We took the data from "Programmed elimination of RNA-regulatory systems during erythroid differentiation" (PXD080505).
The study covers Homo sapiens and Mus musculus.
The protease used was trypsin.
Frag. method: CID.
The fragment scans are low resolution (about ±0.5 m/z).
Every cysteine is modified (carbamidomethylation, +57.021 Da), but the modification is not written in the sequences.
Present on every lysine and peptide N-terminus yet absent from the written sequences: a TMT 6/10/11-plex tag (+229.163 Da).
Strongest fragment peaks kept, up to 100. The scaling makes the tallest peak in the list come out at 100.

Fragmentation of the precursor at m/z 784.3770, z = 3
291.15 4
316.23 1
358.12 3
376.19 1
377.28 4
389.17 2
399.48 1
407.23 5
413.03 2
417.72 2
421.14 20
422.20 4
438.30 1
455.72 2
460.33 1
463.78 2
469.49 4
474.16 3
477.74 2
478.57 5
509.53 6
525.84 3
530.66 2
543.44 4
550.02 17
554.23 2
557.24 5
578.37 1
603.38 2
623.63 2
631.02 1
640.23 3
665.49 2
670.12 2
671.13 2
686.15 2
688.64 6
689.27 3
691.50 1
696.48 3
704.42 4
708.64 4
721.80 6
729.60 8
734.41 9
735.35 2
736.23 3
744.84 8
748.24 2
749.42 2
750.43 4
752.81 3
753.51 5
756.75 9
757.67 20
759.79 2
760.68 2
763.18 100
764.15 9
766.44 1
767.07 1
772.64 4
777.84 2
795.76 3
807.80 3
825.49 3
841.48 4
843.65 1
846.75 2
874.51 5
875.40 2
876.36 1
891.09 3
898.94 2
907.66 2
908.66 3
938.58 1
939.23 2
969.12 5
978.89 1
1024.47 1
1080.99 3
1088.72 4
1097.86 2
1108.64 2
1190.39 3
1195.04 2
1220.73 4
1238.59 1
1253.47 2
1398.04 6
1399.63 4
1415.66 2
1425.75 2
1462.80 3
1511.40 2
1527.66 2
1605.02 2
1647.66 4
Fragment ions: y4 at 474.16, y6 +M[+15.9949]E at 750.43, b1 +Q at 358.12, b3 +QA at 557.24, b5 +MH at 825.49, b7^2 +LC at 550.02, b10^2 +FEN at 744.84
Peptide call: QQAMHLCFENLM[+15.9949]EGIER
Conf.: leaning, 65%
Next best: QQAM[+15.9949]HLCFENLMEGIER, doubtful, 35%
Precursor neutral mass: 2350.109 Da